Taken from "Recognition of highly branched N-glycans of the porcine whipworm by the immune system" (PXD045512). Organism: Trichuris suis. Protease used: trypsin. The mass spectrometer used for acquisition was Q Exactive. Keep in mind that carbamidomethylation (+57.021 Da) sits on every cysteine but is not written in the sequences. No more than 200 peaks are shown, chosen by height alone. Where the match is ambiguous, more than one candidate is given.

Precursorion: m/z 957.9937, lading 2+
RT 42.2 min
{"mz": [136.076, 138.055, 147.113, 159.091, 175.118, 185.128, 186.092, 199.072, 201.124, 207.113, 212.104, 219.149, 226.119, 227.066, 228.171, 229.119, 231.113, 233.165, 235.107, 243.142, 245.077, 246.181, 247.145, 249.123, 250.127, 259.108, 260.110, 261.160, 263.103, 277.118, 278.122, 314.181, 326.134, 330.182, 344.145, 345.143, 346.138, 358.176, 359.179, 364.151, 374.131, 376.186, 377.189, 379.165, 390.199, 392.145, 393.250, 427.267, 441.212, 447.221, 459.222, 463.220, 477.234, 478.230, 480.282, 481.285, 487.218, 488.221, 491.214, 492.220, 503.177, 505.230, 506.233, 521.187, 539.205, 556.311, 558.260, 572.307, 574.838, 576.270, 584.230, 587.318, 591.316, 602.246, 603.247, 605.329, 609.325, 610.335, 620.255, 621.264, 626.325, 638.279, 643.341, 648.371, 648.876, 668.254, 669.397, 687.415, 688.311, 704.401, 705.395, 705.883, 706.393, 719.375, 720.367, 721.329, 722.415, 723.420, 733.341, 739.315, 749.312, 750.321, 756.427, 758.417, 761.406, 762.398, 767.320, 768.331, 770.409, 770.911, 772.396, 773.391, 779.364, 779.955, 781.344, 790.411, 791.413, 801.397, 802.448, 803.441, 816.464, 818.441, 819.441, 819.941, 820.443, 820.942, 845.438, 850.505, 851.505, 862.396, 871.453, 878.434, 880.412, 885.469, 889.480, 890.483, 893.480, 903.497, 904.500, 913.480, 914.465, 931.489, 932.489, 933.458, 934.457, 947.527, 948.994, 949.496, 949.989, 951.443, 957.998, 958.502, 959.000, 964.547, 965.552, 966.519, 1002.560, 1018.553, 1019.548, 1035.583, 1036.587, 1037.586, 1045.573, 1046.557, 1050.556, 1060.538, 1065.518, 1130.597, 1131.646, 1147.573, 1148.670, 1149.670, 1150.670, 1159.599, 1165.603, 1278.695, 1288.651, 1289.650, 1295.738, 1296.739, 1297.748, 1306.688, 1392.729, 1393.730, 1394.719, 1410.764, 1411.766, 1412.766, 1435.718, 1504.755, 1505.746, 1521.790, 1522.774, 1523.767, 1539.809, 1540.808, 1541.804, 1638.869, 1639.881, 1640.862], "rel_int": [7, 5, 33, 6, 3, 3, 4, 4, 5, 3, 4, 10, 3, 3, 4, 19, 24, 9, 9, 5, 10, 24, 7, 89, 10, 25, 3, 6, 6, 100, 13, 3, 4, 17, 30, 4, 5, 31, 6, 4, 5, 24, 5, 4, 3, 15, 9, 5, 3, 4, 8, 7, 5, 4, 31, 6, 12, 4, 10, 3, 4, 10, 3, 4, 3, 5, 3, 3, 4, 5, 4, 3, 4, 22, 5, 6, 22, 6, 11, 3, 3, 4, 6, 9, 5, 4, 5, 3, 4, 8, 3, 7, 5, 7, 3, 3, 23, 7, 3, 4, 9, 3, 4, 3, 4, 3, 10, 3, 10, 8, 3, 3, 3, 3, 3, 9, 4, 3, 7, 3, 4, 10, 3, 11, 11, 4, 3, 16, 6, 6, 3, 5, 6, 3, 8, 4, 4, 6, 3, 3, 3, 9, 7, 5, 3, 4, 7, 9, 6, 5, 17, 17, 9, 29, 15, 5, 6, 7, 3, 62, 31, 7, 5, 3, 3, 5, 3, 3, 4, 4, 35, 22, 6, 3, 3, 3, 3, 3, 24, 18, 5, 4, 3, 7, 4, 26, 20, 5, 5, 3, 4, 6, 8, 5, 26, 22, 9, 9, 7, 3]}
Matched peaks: 147.11 y_1+ | 185.13 int. LA | 201.12 int. VE-CO | 207.11 int. SF-CO | 219.15 int. FV-CO | 227.07 int. ED-H2O | 228.17 y_2-H2O+ | 229.12 int. VE | 233.17 int. FL-CO | 235.11 int. SF | 245.08 int. ED | 246.18 y_2+ | 247.15 int. FV | 249.12 a_2+ | 250.13 a_2+ isotope | 259.11 b_2-H2O+ | 260.11 b_2-H2O+ isotope | 261.16 int. FL | 263.10 int. DF | 277.12 b_2+ | 278.12 b_2+ isotope | 314.18 int. ANK | 326.13 int. VED-H2O | 344.15 int. VED | 346.14 int. ESF-H2O | 358.18 b_3-H2O+ | 359.18 b_3-H2O+ isotope | 364.15 int. ESF | 376.19 b_3+ | 377.19 b_3+ isotope | 392.15 int. EDF | 393.25 y_3+ | 427.27 int. LANK | 447.22 int. DFLA | 463.22 int. ESFV | 477.23 a_4+ | 480.28 y_4+ | 481.29 y_4+ isotope | 487.22 b_4-H2O+ | 488.22 b_4-H2O+ isotope | 491.21 int. FVED | 492.22 int. FVED isotope | 505.23 b_4+ | 506.23 b_4+ isotope | 574.84 y_10++ | 591.32 y_5-H2O+ | 602.25 b_5-H2O+ | 603.25 b_5-H2O+ isotope | 609.33 y_5+ | 620.26 b_5+ | 621.26 b_5+ isotope | 648.37 y_11++ | 648.88 y_11++ isotope | 704.40 y_6-H2O+ | 705.88 y_12++ | 722.42 y_6+ | 723.42 y_6+ isotope | 749.31 b_6-H2O+ | 750.32 b_6-H2O+ isotope | 761.41 y_13-H2O++ | 767.32 b_6+ | 770.41 y_13++ | 770.91 y_13++ isotope | 819.94 y_14++ | 820.44 y_14++ isotope | 820.94 y_14++ 2nd isotope | 850.51 y_7+ | 851.51 y_7+ isotope | 862.40 b_7-H2O+ | 880.41 b_7+ | 893.48 y_15++ | 947.53 y_8-NH3+ | 948.99 p-H2O++ | 949.50 p-H2O++ isotope | 951.44 b_8+ | 958.00 p++ | 958.50 p++ isotope | 959.00 p++ 2nd isotope | 964.55 y_8+ | 965.55 y_8+ isotope | 1018.55 y_9-NH3+ | 1019.55 y_9-NH3+ isotope | 1035.58 y_9+ | 1036.59 y_9+ isotope | 1037.59 y_9+ 2nd isotope | 1131.65 y_10-NH3+ | 1148.67 y_10+ | 1149.67 y_10+ isotope | 1150.67 y_10+ 2nd isotope | 1288.65 b_11-H2O+ | 1289.65 b_11-H2O+ isotope | 1295.74 y_11+ | 1296.74 y_11+ isotope | 1297.75 y_11+ 2nd isotope | 1393.73 y_12-NH3+ | 1410.76 y_12+ | 1411.77 y_12+ isotope | 1412.77 y_12+ 2nd isotope | 1435.72 b_12+ | 1521.79 y_13-H2O+ | 1522.77 y_13-NH3+ | 1523.77 y_13-NH3+ isotope | 1539.81 y_13+ | 1540.81 y_13+ isotope | 1541.80 y_13+ 2nd isotope | 1638.87 y_14+ | 1639.88 y_14+ isotope
First choice: EFVEDFLANKLESFVK
Confidence: high
Modified residues: none | Monoisotopic mass: 1913.9775 Da | Backbone bonds with an ion: 15 of 15 | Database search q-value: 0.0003 | Organism: Trichuris suis | Residues the ladder does not order: none